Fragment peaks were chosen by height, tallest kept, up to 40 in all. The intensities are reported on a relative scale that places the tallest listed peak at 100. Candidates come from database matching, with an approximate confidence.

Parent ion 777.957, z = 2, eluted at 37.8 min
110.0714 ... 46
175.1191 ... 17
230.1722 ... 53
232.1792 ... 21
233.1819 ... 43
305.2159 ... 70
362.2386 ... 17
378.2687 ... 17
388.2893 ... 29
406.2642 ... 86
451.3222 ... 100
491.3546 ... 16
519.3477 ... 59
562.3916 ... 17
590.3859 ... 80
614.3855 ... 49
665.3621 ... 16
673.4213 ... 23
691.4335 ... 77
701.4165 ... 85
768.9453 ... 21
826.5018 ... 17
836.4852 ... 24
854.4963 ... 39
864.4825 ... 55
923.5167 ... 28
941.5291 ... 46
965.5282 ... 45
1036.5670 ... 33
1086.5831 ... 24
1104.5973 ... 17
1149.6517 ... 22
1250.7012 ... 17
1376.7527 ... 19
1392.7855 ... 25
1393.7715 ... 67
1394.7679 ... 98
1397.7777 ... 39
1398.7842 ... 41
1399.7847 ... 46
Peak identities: y1+ = 451.3222 | y2+ = 614.3855 | y3+ = 701.4165 | y4+ = 864.4825 | y5+ = 965.5282 | y6+ = 1036.5670 | y7+ = 1149.6517 | b1+ = 406.2642 | b2+ = 519.3477 | b3+ = 590.3859 | b4+ = 691.4335 | b5+ = 854.4963 | b6+ = 941.5291 | b7+ = 1104.5973 | b4-H2O+ = 673.4213 | b5-H2O+ = 836.4852 | b6-H2O+ = 923.5167 | b7-H2O+ = 1086.5831 | a1+ = 378.2687 | a2+ = 491.3546 | a3+ = 562.3916 | a5+ = 826.5018 | p-H2O++ = 768.9453 | intact tag = 305.2159
Rank 1: [TMTpro]-TLATYSYK[TMTpro] 99%
Calculated mass: 1553.8950 Da
Matched intensity: 64%
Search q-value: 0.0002
From protein: Cell division cycle protein 16 homolog (CDC16, Q13042)
Position in protein: 147-154
Organism: Homo sapiens
Residues whose order the peaks leave open: none

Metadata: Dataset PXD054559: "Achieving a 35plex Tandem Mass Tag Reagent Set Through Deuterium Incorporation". The sample under study is from Homo sapiens. The sample: material: cells. The protein sample was treated with trypsin for digestion. Fragmentation was done with HCD.